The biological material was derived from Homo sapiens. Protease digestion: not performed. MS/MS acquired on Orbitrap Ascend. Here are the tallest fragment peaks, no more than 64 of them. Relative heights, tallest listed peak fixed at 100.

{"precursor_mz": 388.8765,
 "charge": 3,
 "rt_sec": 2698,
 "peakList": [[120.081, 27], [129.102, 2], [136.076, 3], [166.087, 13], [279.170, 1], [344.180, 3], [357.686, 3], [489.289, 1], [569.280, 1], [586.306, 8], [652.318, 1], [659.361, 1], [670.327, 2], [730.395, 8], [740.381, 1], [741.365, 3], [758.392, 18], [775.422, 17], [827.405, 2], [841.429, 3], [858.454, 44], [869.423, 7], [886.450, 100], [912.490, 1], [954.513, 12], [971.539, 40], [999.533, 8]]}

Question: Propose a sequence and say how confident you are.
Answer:
1. RSARDTAQIF (high, 99%)

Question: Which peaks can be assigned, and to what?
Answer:
| m/z | ion |
|---|---|
| 120.081 | imm(F) |
| 166.087 | y1 |
| 279.170 | y2 |
| 344.180 | b6 2+ |
| 569.280 | b5-NH3 |
| 586.306 | b5 |
| 670.327 | b6-NH3 |
| 730.395 | a7 |
| 740.381 | b7-H2O |
| 741.365 | b7-NH3 |
| 758.392 | b7 |
| 858.454 | a8 |
| 869.423 | b8-NH3 |
| 886.450 | b8 |
| 971.539 | a9 |
| 999.533 | b9 |

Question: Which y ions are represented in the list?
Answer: y1 and y2.

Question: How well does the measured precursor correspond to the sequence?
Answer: Referenced to the computed m/z of 388.8755, the error is +2.5 ppm.

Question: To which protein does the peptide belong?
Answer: HLA class I histocompatibility antigen, alpha chain E (HLA-E, P13747), residues 86 to 95.